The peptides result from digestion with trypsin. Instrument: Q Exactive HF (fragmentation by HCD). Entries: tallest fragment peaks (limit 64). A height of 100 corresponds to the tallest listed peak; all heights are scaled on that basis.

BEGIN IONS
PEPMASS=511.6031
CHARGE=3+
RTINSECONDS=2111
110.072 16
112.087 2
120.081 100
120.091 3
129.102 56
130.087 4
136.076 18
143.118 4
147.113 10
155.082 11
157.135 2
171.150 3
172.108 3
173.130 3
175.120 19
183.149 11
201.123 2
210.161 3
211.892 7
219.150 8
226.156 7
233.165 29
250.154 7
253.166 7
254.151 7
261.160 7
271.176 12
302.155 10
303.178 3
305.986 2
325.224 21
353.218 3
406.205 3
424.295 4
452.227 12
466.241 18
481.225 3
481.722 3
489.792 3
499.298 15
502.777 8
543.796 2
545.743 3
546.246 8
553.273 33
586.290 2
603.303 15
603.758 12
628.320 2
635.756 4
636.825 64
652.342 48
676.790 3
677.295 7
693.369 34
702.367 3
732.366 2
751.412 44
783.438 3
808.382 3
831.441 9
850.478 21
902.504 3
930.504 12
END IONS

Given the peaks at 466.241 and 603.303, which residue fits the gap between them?
It works out to 137.062, which fits histidine (H) (residue mass 137.059).

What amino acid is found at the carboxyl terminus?
Arginine, written R.

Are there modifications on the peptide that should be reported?
No.

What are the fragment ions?
120.08 is imm(F) | 636.83 is y10++ | 693.37 is y11++ | 233.17 is a2 | 175.12 is y1 | 136.08 is imm(Y) | 466.24 is y3 | 110.07 is imm(H) | 603.30 is y4 | 930.50 is b8 | 302.16 is y4++ | 831.44 is b7 | 261.16 is b2 | 303.18 is y2 | 702.37 is y5 | 628.32 is y10-NH3++ | 543.80 is y8++ | 732.37 is b6 | 112.09 is imm(R-NH3)

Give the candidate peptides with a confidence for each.
FLGEREVVHYQR (near certain)